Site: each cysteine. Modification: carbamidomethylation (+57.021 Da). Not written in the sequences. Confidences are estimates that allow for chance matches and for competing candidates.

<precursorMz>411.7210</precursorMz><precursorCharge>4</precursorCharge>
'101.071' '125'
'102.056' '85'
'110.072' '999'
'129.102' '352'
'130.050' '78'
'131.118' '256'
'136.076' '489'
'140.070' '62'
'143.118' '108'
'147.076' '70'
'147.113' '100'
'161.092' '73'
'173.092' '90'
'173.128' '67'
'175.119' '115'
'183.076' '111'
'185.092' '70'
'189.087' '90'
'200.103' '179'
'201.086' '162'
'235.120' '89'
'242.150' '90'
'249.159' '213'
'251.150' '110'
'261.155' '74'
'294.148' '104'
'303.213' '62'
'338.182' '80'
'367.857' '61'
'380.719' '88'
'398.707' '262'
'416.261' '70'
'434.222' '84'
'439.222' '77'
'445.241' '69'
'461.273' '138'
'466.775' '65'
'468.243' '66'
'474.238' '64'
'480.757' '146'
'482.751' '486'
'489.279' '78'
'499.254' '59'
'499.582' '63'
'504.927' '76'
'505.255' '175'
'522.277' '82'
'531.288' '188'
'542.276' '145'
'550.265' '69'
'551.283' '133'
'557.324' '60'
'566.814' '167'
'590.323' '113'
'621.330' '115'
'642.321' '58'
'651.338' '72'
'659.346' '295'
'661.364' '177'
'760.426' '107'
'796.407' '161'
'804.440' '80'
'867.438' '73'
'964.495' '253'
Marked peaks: 147.08: y1 +Q | 416.26: y3 +RL | 531.29: y4 +D | 659.35: y5 +Q | 796.41: y6 +H | 398.71: y6 2+ | 867.44: y7 +A | 434.22: y7 2+ | 964.50: y8 +P | 482.75: y8 2+ | 551.28: y9 2+ +H | 367.86: y9 3+ | 651.34: y11 2+ +SL | 468.24: y12 3+ +T | 242.15: b2 +LQ | 130.05: y1-NH3 | 642.32: y5-NH3 | 474.24: y8-NH3 2+ | 542.28: y9-H2O 2+ | 161.09: internal TS-CO | 189.09: internal TS | 235.12: internal HP | 251.15: internal LH | 338.18: internal SLH | 101.07: immonium Q | 110.07: immonium H
Suggested sequence: LQTSLHPAHQDRLQ [confident]
Modifications: none; Theoretical neutral mass: 1642.8540 Da; Protein match: Semenogelin-2 (SEMG2, Q02383); Taxon: Homo sapiens; Measured neutral mass: 1642.855 Da; Order taken from the database: L1-Q2, S4-L5, R12-L13

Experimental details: The sample is from Homo sapiens. Experimental condition: material: ejaculated spermatozoa. How were the ions fragmented? By HCD.